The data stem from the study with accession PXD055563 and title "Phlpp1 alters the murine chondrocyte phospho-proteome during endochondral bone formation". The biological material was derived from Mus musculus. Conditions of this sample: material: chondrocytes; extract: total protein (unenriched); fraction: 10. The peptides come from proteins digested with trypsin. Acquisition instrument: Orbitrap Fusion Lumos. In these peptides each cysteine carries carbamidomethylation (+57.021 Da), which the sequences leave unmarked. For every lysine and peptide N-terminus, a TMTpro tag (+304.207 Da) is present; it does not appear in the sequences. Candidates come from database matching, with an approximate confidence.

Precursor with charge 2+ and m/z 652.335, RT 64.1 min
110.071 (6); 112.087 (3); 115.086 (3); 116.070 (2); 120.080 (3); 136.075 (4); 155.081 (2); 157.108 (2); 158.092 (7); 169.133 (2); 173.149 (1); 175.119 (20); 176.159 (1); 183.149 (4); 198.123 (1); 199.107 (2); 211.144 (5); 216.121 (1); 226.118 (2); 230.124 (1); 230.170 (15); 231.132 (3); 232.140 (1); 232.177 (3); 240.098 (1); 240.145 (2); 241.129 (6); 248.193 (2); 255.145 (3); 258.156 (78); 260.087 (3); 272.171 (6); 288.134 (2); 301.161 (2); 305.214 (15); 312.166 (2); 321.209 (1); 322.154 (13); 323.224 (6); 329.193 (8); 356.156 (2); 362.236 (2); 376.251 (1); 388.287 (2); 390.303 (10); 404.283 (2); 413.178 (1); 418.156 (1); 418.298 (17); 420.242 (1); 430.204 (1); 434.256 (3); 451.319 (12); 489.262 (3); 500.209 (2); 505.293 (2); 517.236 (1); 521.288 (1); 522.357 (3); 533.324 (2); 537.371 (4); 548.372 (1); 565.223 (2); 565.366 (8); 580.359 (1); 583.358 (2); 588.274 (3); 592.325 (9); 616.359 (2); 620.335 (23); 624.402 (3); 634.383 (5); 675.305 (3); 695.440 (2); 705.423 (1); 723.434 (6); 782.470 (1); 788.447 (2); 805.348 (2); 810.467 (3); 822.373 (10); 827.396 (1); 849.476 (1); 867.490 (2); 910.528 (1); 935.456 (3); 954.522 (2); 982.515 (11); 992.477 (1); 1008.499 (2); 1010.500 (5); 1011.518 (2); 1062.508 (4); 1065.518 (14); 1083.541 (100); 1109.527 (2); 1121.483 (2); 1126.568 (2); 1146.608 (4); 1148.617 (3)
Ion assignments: 112.087 immonium R-NH3 | 120.080 immonium F | 157.108 y1-H2O | 158.092 y1-NH3 | 175.119 y1 | 258.156 y2-CH4SO | 260.087 internal SGD | 305.214 whole tag | 322.154 y2 | 390.303 a1 | 418.298 b1 | 430.204 y4-CH4SO | 517.236 y5-CH4SO | 537.371 a2 | 565.366 b2 | 588.274 y6-CH4SO | 620.335 precursor-CH4SO²⁺ | 624.402 a3 | 634.383 b3-H2O | 675.305 y7-CH4SO | 695.440 a4 | 705.423 b4-H2O | 723.434 b4 | 782.470 a5 | 810.467 b5 | 822.373 y8-CH4SO | 849.476 b6-H2O | 867.490 b6 | 954.522 a7 | 982.515 b7
Putative IDs:
  LFSASGDM(ox)R (high, 99%)
PTMs: oxidation on M8; Chemical formula: C49[13C]7H91N13[15N]2O18S; Monoisotopic mass: 1302.6563 Da; Backbone bonds with an ion: 7 of 8; Source protein: Cation-independent mannose-6-phosphate receptor (Igf2r, Q07113); Taxon: Mus musculus; Observed mass: 1302.655 Da; Order not fixed by the main ion series: S3-A4